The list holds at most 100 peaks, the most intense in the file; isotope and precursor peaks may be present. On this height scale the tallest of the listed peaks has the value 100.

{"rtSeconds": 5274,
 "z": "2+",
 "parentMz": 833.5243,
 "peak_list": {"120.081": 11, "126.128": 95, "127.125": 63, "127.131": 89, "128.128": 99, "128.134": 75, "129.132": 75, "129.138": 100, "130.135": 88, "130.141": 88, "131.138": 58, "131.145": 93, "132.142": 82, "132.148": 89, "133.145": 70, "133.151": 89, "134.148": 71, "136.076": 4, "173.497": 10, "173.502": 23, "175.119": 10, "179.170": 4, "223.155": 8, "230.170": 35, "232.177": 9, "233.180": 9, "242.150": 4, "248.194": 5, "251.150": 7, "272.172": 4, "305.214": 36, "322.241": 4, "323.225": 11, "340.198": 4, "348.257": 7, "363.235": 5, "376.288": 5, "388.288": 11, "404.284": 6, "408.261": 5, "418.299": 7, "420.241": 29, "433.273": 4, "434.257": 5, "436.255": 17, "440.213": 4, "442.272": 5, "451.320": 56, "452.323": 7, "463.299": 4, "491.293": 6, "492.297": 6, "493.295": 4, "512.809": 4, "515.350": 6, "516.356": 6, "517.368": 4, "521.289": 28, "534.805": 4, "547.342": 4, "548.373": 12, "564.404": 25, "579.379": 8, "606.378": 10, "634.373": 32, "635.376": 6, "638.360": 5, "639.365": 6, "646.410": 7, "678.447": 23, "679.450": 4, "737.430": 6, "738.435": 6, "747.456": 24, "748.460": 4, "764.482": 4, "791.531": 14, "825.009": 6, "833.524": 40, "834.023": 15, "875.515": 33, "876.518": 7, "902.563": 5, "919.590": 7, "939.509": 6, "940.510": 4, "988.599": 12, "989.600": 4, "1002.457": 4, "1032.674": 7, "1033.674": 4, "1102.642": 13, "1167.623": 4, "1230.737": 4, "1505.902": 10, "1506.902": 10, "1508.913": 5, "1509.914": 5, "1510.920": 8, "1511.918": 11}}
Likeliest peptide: [TMTpro]-DTILQLNLK[TMTpro]
Match confidence: secure, 99%
PTMs: a TMTpro tag on the N-terminus and a TMTpro tag on K9
Molecular formula: C63[13C]14H134N14[15N]4O21
Precursor mass error: +1.1 ppm
Explained intensity: 81%
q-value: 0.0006
Neutral mass: 1665.034 Da
Order not shown by the fragments: none
Peak labels: reporter at 126.13; reporter at 127.13; reporter at 127.13; reporter at 128.13; reporter at 128.13; reporter at 129.13; reporter at 129.14; reporter at 130.14; reporter at 130.14; reporter at 131.14; reporter at 131.15; reporter at 132.14; reporter at 132.15; reporter at 133.15; reporter at 133.15; reporter at 134.15; int(LQ) at 242.15; tag ion at 305.21; b1 at 420.24; y1 at 451.32; y1 13C at 452.32; b2 at 521.29; y2 at 564.40; a3 at 606.38; b3 at 634.37; b3 13C at 635.38; y3 at 678.45; y3 13C at 679.45; b4 at 747.46; b4 13C at 748.46; y4 at 791.53; parent-17^2 at 825.01; parent^2 at 833.52; parent^2 13C at 834.02; b5 at 875.52; b5 13C at 876.52; y5-17 at 902.56; y5 at 919.59; b6 at 988.60; b6 13C at 989.60; y6 at 1032.67; y6 13C at 1033.67; b7 at 1102.64

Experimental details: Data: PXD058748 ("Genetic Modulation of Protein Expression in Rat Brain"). The origin of the sample is Rattus norvegicus. Recorded for this sample: material: whole brain. The protein sample was treated with trypsin for digestion. Measured on Orbitrap Fusion (HCD).